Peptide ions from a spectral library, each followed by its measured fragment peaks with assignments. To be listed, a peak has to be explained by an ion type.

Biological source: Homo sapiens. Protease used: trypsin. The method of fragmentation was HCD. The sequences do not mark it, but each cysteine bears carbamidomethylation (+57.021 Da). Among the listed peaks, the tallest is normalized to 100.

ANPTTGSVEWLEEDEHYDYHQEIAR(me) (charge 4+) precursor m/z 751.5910
  (384.2091 11.7) "y(6)++"
  (465.7419 53.1) "y(7)++"
  (502.2972 19.7) "y(4)"
  (604.7849 11.8) "y(9)++"
  (630.3593 41.5) "y(5)"
  (673.3220 53.7) "y(10)++"
  (705.3171 48.4) "y(23)++++"
  (705.5677 57.9) "y(23)++++ isotope"
  (705.8222 75.9) "y(23)++++ 2nd isotope"
  (716.3139 21.0) "y(16)+++"
  (767.4162 11.7) "y(6)"
  (795.3519 31.1) "y(12)++"
  (795.8550 33.9) "y(12)++ isotope"
  (821.3802 9.3) "y(19)+++"
  (840.3753 18.9) "y(20)+++"
  (850.8704 11.6) "y(13)-H2O++"
  (859.8788 50.5) "y(13)++"
  (874.0617 17.3) "y(21)+++"
  (915.3879 30.6) "b(23)+++"
  (924.3946 86.2) "y(14)++"
  (930.4760 30.8) "y(7)"
  (940.0892 38.9) "y(23)+++"
  (971.9497 10.4) "y(15)-H2O++"
  (980.9384 87.8) "y(15)++"
  (1045.5021 32.1) "y(8)"
  (1073.9794 62.6) "y(16)++"
  (1074.4741 100.0) "y(16)++ isotope"
  (1129.4974 9.5) "y(17)-H2O++"
  (1129.9894 23.8) "y(17)-NH3++"
  (1138.5021 45.6) "y(17)++"
  (1139.0022 75.3) "y(17)++ isotope"
  (1188.0294 24.9) "y(18)++"
  (1208.5752 29.5) "y(9)"
  (1260.0753 17.1) "y(20)++"
  (1260.5679 29.3) "y(20)++ isotope"
  (1310.5801 20.2) "y(21)++"
  (1345.6364 11.5) "y(10)"
ID confidence: very strong

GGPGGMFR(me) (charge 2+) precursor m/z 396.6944
  (70.0657 100.0) "immonium P"
  (87.0556 4.9) "a(2)"
  (115.0503 5.3) "b(2)"
  (120.0808 44.5) "immonium F"
  (127.0865 10.6) "internal GP-CO"
  (155.0813 11.1) "internal GP"
  (189.1351 6.0) "y(1)"
  (212.1033 4.6) "b(3)"
  (241.1286 2.1) "a(4)"
  (269.1241 2.8) "b(4)"
  (336.2015 4.2) "y(2)"
  (339.6730 71.2) "y(6)++"
  (368.1852 2.7) "y(7)++"
  (467.2448 3.6) "y(3)"
  (524.2639 18.5) "y(4)"
  (564.2632 2.3) "y(5)-NH3"
  (581.2856 58.0) "y(5)"
  (678.3389 3.2) "y(6)"
ID confidence: very strong